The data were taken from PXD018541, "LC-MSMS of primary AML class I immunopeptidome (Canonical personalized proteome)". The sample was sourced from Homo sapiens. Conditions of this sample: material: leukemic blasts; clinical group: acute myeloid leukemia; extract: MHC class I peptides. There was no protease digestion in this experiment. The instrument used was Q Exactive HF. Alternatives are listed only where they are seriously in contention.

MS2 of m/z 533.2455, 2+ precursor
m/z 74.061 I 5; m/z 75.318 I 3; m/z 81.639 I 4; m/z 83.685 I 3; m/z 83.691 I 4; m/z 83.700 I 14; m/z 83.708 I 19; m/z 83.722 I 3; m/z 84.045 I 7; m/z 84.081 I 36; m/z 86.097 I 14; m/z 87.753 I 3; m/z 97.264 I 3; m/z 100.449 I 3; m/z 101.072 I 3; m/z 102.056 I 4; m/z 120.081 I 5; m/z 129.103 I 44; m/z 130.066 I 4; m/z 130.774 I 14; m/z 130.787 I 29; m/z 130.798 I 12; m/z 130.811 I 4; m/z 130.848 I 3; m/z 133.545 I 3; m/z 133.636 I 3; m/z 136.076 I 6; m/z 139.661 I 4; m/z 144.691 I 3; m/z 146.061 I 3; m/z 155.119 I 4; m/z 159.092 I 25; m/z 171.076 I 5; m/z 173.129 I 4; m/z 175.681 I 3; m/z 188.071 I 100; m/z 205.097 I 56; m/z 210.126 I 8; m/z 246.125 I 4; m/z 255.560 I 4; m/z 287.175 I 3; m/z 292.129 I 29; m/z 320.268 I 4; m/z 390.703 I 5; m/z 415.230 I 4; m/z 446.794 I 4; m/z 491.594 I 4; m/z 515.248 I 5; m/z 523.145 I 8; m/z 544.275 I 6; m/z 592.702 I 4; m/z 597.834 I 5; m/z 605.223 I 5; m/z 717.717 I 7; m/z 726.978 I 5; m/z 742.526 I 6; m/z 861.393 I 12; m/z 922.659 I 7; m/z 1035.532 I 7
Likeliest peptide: GTKGAEETSW
Probability: 0.99
Not ruled out: none close
Elemental formula: C45H68N12O18
Calculated monoisotopic mass: 1064.4775 Da
Mass error: -0.9 ppm
Intensity explained: 31%
Backbone bonds with an ion: 5 of 9
Protein: Splicing factor, arginine/serine-rich 19 (SCAF1, Q9H7N4)
Protein positions: 955-964
Assignments: {"y1": 205.097, "immonium K-NH3": 84.081, "y2": 292.129, "immonium W": 159.092, "b9": 861.393, "immonium E-H2O": 84.045, "b6": 544.275, "immonium T": 74.061, "b5": 415.230, "immonium E": 102.056, "b3": 287.175}